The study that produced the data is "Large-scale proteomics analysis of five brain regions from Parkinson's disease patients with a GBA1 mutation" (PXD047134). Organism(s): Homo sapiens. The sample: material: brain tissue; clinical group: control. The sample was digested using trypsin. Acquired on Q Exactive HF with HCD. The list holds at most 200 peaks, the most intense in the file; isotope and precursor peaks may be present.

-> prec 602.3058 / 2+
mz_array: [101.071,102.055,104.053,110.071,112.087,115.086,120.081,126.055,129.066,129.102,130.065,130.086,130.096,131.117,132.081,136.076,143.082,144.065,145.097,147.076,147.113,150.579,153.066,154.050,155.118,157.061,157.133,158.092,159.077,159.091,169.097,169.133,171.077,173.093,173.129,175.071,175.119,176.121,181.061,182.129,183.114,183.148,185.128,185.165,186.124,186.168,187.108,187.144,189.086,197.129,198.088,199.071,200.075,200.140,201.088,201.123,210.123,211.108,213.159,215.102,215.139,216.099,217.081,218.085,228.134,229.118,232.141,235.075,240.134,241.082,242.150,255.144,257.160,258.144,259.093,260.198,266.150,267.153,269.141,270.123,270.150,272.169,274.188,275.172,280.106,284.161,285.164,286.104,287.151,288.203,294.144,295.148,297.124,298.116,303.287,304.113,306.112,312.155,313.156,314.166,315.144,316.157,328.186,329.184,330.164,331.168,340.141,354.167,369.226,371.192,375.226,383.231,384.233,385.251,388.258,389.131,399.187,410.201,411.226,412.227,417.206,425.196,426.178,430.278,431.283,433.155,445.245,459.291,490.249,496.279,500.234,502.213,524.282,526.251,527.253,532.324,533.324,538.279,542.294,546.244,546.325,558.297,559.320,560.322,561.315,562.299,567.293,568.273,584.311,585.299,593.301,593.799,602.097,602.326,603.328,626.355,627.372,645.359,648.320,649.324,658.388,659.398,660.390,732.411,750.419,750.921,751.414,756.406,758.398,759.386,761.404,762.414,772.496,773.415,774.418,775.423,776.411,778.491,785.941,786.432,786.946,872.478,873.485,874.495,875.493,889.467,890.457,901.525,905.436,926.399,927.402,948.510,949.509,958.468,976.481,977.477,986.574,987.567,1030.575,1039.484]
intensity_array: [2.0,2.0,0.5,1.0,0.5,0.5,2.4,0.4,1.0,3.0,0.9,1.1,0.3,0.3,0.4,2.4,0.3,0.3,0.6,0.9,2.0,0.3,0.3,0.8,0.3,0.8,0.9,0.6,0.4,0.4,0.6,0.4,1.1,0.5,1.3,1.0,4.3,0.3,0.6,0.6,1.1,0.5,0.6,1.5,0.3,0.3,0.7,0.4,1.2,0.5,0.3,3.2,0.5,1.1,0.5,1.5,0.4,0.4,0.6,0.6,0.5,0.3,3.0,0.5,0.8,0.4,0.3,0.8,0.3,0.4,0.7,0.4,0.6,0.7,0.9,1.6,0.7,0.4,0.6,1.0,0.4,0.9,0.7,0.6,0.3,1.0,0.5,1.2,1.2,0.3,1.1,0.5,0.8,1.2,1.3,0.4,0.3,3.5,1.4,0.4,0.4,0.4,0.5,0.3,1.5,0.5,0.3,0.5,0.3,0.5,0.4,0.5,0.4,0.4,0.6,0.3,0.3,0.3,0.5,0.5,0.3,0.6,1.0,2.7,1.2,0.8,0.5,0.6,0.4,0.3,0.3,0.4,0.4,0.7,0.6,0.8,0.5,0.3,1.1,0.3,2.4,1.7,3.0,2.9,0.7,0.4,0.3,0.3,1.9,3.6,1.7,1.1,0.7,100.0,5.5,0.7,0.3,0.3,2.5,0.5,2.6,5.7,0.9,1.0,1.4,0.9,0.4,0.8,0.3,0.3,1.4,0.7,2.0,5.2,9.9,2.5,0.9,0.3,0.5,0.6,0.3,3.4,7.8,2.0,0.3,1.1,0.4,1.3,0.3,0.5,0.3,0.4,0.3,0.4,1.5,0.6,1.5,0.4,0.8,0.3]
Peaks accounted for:
147.11	y1
260.20	y2
375.23	y3
490.25	y4
648.32	y6
761.40	y7
889.47	y8
538.28	y9(2+)
315.14	b2
129.10	y1-H2O
130.09	y1-NH3
298.12	b2-NH3
425.20	b3-H2O
426.18	b3-NH3
926.40	b8-H2O
1039.48	b9-H2O
101.07	a1
287.15	a2
593.30	precursor-H2O(2+)
159.09	Imm-W
593.80	precursor-H2O(2+) iso1
649.32	y6 iso1
762.41	y7 iso1
927.40	b8-H2O iso1
Peptide call: QWQLSADDLK
ID confidence: very likely
Modified residues: none
Molecular formula: C53H82N14O18
Calculated mass: 1202.5932 Da
Precursor mass error: +3.2 ppm
Intensity explained: 8%
Backbone bonds with an ion: 8 of 9
Precursor neutral mass: 1202.597 Da
Specificity: one end was not made by the enzyme